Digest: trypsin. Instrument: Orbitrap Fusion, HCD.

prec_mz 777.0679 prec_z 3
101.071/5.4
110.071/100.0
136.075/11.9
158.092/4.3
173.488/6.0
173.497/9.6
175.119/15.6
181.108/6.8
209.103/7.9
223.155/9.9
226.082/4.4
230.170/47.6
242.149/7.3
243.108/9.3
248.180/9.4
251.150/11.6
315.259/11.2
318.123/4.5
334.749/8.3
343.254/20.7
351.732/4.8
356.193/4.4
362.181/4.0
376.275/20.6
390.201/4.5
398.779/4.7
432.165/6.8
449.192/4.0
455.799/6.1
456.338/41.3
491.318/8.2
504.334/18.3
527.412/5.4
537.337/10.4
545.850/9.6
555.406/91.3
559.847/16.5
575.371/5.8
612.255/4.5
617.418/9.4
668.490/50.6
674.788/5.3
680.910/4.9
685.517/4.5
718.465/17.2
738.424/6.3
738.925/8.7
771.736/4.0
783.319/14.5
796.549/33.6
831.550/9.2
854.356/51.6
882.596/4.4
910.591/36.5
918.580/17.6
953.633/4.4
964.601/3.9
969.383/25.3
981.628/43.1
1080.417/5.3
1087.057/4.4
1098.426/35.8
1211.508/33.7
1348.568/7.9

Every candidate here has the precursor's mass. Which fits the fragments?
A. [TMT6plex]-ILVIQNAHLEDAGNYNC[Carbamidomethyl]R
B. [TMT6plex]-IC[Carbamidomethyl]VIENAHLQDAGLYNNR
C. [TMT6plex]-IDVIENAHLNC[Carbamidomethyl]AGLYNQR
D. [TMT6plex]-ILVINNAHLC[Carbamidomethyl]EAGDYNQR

[TMT6plex]-ILVIQNAHLEDAGNYNC[Carbamidomethyl]R, candidate A.

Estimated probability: 99%
Assigned peaks: 110.07 (immonium H), 555.41 (b3), 854.36 (y7), 668.49 (b4), 230.17 (tag ion), 981.63 (b7), 456.34 (b2), 910.59 (b6), 1098.43 (y9), 1211.51 (y10), 796.55 (b5), 969.38 (y8), 343.25 (b1), 559.85 (b8^2), 175.12 (y1), 783.32 (y6), 136.08 (immonium Y), 251.15 (int HL), 315.26 (a1), 223.16 (int HL-CO), 243.11 (int QN), 738.93 (b11^2+i), 1348.57 (y11), 209.10 (int AH), 242.15 (int IQ), 432.17 (y3-NH3), 181.11 (int AH-CO), 738.42 (b11^2), 527.41 (a3), 101.07 (immonium Q), 1080.42 (y9-H2O), 674.79 (y11^2), 680.91 (b10^2), 318.12 (y2-NH3), 612.26 (y4), 882.60 (a6), 356.19 (int IQN), 953.63 (a7), 158.09 (y1-NH3), 449.19 (y3), 964.60 (b7-NH3)